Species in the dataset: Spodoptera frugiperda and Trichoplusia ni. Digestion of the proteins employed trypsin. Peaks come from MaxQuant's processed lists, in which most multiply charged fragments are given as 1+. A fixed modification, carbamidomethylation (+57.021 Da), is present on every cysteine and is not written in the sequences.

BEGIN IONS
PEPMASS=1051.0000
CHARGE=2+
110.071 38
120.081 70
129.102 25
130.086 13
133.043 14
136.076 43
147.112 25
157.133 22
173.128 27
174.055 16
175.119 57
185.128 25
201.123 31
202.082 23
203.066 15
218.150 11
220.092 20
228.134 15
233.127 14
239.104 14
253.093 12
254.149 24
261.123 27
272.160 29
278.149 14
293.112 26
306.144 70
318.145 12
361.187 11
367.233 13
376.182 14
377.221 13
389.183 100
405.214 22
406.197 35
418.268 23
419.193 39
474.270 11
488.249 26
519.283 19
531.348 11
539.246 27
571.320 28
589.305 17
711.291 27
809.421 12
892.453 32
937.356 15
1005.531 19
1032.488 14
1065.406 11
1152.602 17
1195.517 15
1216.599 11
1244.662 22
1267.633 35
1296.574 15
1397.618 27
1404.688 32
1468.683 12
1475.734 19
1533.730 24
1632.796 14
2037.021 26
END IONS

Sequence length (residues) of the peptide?
A total of 18 residues.

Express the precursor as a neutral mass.
The value is 2099.985 Da, the product of (m/z − 1.00728) and 2.

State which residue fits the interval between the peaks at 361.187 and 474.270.
The gap comes to 113.083. The residue that fits is leucine or isoleucine (L/I), residue mass 113.084.

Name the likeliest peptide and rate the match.
TGFVVEHDFIM(ox)ATYLADR
Certainty: good, 90%

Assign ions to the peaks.
306.144 -> b_3, 120.081 -> imm(F), 175.119 -> y_1, 136.076 -> imm(Y), 110.071 -> imm(H), 1267.633 -> y_11-CH4SO, 892.453 -> y_8-CH4SO, 1404.688 -> y_12-CH4SO, 1533.730 -> y_13-CH4SO, 405.214 -> b_4, 1005.531 -> y_9-CH4SO, 1152.602 -> y_10-CH4SO, 1032.488 -> b_9, 278.149 -> a_3, 376.182 -> internal DFI, 1632.796 -> y_14-CH4SO, 377.221 -> a_4, 809.421 -> y_7, 1468.683 -> y_12, 1216.599 -> y_10, 474.270 -> y_4, 361.187 -> y_3

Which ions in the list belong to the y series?
y1, y3, y4, y7, y10 and y12.